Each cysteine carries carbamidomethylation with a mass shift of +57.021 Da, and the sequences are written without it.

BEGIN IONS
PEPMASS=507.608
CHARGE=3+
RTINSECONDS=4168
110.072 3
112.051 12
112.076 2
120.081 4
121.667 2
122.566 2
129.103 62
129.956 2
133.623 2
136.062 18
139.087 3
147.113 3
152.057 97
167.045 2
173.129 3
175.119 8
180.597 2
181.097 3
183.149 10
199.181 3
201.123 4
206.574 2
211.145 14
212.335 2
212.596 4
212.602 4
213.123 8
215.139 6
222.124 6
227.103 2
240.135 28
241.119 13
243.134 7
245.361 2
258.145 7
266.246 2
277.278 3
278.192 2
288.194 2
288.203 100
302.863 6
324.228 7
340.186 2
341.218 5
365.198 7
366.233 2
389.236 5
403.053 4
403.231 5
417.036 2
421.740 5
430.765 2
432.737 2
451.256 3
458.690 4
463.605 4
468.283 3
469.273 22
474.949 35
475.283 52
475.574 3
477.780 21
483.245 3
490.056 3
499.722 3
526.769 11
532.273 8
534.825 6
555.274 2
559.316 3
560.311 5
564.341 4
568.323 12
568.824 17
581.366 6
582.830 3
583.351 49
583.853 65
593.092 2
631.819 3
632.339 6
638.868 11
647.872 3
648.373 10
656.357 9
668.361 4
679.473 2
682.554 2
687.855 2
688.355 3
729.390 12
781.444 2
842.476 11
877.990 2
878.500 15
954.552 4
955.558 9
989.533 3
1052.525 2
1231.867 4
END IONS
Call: KEPLILS[Phospho]KEDIR 50% or KEPLIIS[Phospho]KEDIR 50%
Mass alone cannot separate the I and L versions.
Measured neutral mass: 1519.802 Da
Peaks accounted for (first sequence): 175.119 y1 | 240.135 b2-H2O | 241.119 b2-NH3 | 258.145 b2 | 288.203 y2 | 324.228 internal PLI | 340.186 internal EPL | 365.198 y6-H3PO4²⁺ | 403.231 y3 | 421.740 y7-H3PO4²⁺ | 451.256 b4-NH3 | 468.283 b4 | 474.949 parent-H3PO4³⁺ | 475.283 parent-H3PO4³⁺ isotope | 532.273 y4 | 534.825 y9-H3PO4²⁺ | 564.341 b5-NH3 | 568.323 b10-H3PO4²⁺ | 581.366 b5 | 583.351 y10-H3PO4²⁺ | 583.853 y10-H3PO4²⁺ isotope | 632.339 y10²⁺ | 647.872 y11-H3PO4²⁺ | 687.855 y11-H2O²⁺ | 688.355 y11-H2O²⁺ isotope | 729.390 y6-H3PO4 | 842.476 y7-H3PO4 | 955.558 y8-H3PO4

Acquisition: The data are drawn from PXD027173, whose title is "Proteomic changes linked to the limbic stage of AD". This sample is of Homo sapiens origin. Cryostat sections lysed in SDS/DTT, alkylated, ethanol precipitated; lysines chemically acetylated with NAS-d3 for global/acetylome, or Fe(III)-IMAC phosphopeptide enrichment; tryptic digestion; nanoLC C18 on Q Exactive HF-X, top20 or top15 DDA. The sample: material: brain tissue, entorhinal cortex; clinical group: Alzheimer's disease (Braak stage III-IV); extract: Fe(III)-IMAC phosphopeptide enrichment. The peptides come from proteins digested with trypsin. Frag. method: HCD.